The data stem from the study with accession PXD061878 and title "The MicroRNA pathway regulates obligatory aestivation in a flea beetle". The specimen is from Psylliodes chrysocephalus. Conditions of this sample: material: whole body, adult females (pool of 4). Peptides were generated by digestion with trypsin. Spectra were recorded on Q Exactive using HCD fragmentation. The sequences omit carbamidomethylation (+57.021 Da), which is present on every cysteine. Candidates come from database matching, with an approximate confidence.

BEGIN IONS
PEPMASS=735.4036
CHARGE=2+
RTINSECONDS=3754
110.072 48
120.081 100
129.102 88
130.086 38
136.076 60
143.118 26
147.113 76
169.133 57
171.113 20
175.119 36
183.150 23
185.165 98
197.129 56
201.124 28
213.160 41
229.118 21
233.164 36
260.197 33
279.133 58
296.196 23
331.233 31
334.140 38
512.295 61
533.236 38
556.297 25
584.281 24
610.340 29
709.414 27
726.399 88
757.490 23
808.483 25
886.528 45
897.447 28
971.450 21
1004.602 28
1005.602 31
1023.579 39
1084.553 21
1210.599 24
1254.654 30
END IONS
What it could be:
1. EGFLHEAILEALK 99%
Modified residues: none; Monoisotopic mass: 1468.7926 Da; Precursor mass error: +0.0 ppm; Backbone bonds with an ion: 8 of 12; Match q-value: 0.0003; Measured neutral mass: 1468.793 Da; Stretches of unproven order: E1-F3, A7-I8, L9-E10
Labelled peaks: 120.081: imm(F); 129.102: y1-H2O; 726.399: precursor-H2O++; 147.113: y1; 512.295: y9++; 110.072: imm(H); 886.528: y8; 1023.579: y9; 130.086: y1-NH3; 334.140: b3; 260.197: y2; 331.233: y3; 897.447: b8; 1210.599: b11; 584.281: b5; 757.490: y7